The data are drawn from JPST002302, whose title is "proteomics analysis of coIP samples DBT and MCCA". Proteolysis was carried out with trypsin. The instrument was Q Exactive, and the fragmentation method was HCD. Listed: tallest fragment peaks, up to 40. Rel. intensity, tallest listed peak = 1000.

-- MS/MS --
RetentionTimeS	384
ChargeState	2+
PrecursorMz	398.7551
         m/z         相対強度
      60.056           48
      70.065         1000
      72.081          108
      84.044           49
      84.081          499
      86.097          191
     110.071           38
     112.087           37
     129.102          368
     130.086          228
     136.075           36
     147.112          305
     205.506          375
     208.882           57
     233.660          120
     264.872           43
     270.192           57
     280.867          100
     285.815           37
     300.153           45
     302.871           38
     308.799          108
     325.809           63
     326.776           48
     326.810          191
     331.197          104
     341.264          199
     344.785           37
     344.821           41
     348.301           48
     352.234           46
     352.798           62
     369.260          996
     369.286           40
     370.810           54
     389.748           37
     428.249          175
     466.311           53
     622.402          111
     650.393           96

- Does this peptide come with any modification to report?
  No modification to report.

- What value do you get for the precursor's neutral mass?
  795.496 Da [(m/z − 1.00728) × 2].

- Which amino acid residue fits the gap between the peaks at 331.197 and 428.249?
  The gap comes to 97.052. The residue that fits is proline (P), residue mass 97.053.

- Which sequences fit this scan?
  {"RLVPPSK": "85%"}

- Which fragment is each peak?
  {"y1 +K": 147.112, "y3 +PS": 331.197, "y4 +P": 428.249, "b2 +RL": 270.192, "b3 +V": 369.260, "b4 +P": 466.311, "b4^2": 233.660, "b6 +PS": 650.393, "y1-H2O": 129.102, "y1-NH3": 130.086, "b3-NH3": 352.234, "a3": 341.264, "a6": 622.402, "precursor-H2O^2": 389.748, "immonium P": 70.065, "immonium V": 72.081, "immonium K-NH3": 84.081, "immonium L/I": 86.097, "immonium R-NH3": 112.087}

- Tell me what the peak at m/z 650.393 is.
  Assignment for m/z 650.393: b6, i.e. the first 6 residues (RLVPPS), charge 1+.

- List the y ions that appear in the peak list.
  y1, y3 and y4.